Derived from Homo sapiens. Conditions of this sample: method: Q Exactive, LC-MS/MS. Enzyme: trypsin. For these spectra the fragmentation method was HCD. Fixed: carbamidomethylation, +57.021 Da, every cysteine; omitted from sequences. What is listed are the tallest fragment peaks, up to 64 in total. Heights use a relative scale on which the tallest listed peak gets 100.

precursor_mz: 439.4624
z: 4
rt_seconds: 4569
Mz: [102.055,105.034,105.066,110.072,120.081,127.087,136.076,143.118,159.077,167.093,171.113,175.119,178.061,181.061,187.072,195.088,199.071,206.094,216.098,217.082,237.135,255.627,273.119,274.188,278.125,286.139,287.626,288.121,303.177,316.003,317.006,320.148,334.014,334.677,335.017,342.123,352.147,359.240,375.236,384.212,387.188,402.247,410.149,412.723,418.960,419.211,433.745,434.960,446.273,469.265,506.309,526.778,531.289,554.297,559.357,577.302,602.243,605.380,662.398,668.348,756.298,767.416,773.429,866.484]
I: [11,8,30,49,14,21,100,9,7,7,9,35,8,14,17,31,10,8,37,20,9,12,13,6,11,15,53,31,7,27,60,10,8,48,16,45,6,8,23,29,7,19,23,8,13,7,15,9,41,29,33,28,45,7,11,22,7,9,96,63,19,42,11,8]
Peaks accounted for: y(1) at 175.119; y(2) at 303.177; y(3) at 402.247; y(4) at 531.289; y(5) at 668.348; y(5)^2 at 334.677; y(6) at 767.416; y(6)^2 at 384.212; y(7) at 866.484; y(7)^2 at 433.745; y(8)^2 at 469.265; y(9)^2 at 526.778; y(10)^2 at 577.302; b(2) at 195.088; b(3) at 342.123; b(5) at 602.243; b(6)^2 at 352.147; b(3)-CH4SO at 278.125; a(2) at 167.093; precursor-H2O^4 at 434.960; internal-AV-CO at 143.118; internal-DA-CO at 159.077; internal-AV at 171.113; internal-DA at 187.072; internal-TD-H2O at 199.071; internal-TD at 217.082; internal-VH at 237.135; internal-DAV at 286.139; internal-TDA at 288.121; internal-TDAV at 387.188; E immonium at 102.055; H immonium at 110.072; Y immonium at 136.076
Putative IDs:
#1 GHM(+15.99)PYTDAVVHEVQR [near certain, 99%]
Modifications: oxidation on M3
Chemical formula: C75H115N23O24S
Monoisotopic mass: 1753.8206 Da
Explained intensity: 55%
Protein: Cytochrome P450 2C19 (CYP2C19, P33261)
Protein positions: 343-357
Order not fixed by the main ion series: G1-H2, P4-Y5